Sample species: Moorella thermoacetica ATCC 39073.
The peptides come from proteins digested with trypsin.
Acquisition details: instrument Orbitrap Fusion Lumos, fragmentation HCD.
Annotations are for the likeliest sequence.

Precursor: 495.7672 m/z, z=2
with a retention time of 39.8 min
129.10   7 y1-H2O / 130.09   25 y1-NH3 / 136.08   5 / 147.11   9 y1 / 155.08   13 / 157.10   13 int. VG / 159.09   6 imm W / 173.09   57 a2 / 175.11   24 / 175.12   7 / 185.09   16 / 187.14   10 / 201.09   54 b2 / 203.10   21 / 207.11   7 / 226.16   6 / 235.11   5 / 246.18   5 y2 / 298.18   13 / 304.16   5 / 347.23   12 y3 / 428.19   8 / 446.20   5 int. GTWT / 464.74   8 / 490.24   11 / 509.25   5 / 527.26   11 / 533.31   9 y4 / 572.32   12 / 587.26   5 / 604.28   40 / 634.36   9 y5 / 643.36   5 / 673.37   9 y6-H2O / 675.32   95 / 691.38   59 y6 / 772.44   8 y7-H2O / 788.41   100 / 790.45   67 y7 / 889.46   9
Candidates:
1) AEVGTWTVK - almost certain
Molecular formula: C45H71N11O14; Monoisotopic mass: 989.5182 Da; Error: +1.7 ppm; Intensity explained: 45%; Cleavages seen: 7 of 8; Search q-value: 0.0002; Measured neutral mass: 989.520 Da; Residues whose order the peaks leave open: A1-E2